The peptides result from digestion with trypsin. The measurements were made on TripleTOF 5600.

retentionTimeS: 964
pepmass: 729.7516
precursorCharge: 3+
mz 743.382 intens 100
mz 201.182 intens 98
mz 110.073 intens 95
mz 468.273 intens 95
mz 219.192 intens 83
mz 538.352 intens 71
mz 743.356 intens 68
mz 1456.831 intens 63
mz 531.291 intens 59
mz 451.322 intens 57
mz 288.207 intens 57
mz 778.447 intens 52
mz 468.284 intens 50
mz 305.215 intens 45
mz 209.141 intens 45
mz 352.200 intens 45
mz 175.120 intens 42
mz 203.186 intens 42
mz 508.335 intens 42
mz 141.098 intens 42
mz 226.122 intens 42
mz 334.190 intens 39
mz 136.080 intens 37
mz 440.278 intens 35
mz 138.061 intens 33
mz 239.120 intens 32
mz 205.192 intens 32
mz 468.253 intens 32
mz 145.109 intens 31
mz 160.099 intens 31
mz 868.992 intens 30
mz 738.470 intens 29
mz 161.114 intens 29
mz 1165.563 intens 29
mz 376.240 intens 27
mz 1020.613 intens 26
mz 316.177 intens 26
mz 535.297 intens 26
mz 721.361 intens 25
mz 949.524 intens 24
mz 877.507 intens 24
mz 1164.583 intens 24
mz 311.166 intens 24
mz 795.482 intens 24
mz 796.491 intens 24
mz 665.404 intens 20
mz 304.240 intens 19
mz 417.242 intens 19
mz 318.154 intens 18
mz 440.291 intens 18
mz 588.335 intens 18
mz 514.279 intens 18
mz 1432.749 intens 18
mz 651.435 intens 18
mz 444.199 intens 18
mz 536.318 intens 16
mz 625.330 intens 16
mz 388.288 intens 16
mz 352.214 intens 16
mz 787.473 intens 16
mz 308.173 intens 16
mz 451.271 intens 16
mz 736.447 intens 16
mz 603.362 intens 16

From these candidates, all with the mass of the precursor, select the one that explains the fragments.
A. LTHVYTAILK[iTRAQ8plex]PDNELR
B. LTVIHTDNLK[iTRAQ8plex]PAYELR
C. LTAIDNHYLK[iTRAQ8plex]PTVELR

Answer: A

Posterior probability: 0.99
Assigned peaks: y1 175.120, y2 288.207, y3 417.242, y4 531.291, y6 743.356, y7(2+) 588.335, y11(2+) 787.473, y12(2+) 868.992, b3 352.200, b4 451.271, y11-H2O(2+) 778.447, b3-H2O 334.190, b13-NH3(2+) 877.507, Imm-H 110.073, whole tag 305.215